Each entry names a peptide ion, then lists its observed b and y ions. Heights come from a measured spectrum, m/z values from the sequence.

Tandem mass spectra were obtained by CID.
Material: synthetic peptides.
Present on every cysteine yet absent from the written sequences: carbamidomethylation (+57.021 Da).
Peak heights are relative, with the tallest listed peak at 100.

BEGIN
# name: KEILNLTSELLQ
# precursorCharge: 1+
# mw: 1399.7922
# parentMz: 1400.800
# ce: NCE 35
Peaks
598.356;2 <b5>
711.440;6 <b6>
812.488;5 <b7>
899.520;4 <b8>
1028.562;18 <b9>
1141.646;44 <b10>
1143.662;1 <y10>
1254.730;100 <b11>
1272.705;1 <y11>
END

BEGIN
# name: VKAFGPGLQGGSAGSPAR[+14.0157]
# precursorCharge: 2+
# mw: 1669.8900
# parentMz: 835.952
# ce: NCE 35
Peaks
299.208;3 <b3>
357.224;12 <y3>
387.199;3 <y9^2>
444.257;7 <y4>
446.276;9 <b4>
501.278;14 <y5>
503.298;12 <b5>
536.281;2 <y12^2>
550.298;1 <b12^2>
572.315;13 <y6>
584.807;42 <y13^2>
585.817;3 <b13^2>
600.350;5 <b6>
613.318;33 <y14^2>
614.328;1 <b14^2>
657.372;4 <b7>
657.844;2 <b15^2>
659.347;10 <y7>
686.852;29 <y15^2>
706.370;3 <b16^2>
716.369;19 <y8>
722.371;26 <y16^2>
741.889;10 <b17^2>
770.456;24 <b8>
773.390;89 <y9>
786.418;20 <y17^2>
898.515;22 <b9>
901.449;61 <y10>
955.536;5 <b10>
1012.557;5 <b11>
1014.533;15 <y11>
1071.554;11 <y12>
1099.589;4 <b12>
1168.607;95 <y13>
1170.627;10 <b13>
1225.628;100 <y14>
1227.648;5 <b14>
1314.680;12 <b15>
1372.697;28 <y15>
1443.734;24 <y16>
1482.770;6 <b17>
END

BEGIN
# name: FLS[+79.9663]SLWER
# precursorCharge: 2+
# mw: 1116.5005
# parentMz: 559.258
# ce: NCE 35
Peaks
175.119;8 <y1>
261.160;45 <b2>
304.162;20 <y2>
428.158;23 <b3>
429.181;7 <y6^2>
485.723;5 <y7^2>
490.241;75 <y3>
515.190;12 <b4>
603.325;21 <y4>
628.274;5 <b5>
690.357;38 <y5>
814.354;2 <b6>
857.355;100 <y6>
943.396;3 <b7>
970.439;4 <y7>
END

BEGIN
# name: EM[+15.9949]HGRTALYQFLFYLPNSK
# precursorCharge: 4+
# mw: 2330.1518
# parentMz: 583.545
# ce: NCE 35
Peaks
223.124;2 <y4^2>
277.085;2 <b2>
279.666;2 <y5^2>
361.198;9 <y6^2>
401.857;5 <b10^3>
434.732;24 <y7^2>
445.241;47 <y4>
450.880;12 <b11^3>
471.166;2 <b4>
488.575;69 <b12^3>
491.274;8 <y8^2>
538.253;51 <b9^2>
558.325;24 <y5>
591.952;11 <b14^3>
602.282;35 <b10^2>
621.005;2 <y15^3>
627.267;5 <b5>
629.647;26 <b15^3>
661.998;3 <b16^3>
675.817;60 <b11^2>
721.388;48 <y6>
729.023;2 <b18^3>
732.359;100 <b12^2>
734.710;4 <y18^3>
805.893;52 <b13^2>
868.456;53 <y7>
887.424;35 <b14^2>
943.967;4 <b15^2>
981.540;4 <y8>
END

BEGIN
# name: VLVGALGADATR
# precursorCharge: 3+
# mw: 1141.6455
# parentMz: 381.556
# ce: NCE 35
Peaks
213.160;38 <b2>
231.619;6 <y4^2>
267.138;21 <y5^2>
276.167;6 <y2>
295.648;38 <y6^2>
312.228;9 <b3>
347.204;36 <y3>
352.190;13 <y7^2>
369.250;30 <b4>
416.220;6 <y9^2>
440.287;60 <b5>
462.231;100 <y4>
465.754;70 <y10^2>
522.296;4 <y11^2>
533.268;11 <y5>
553.371;55 <b6>
590.289;17 <y6>
610.392;91 <b7>
681.429;13 <b8>
END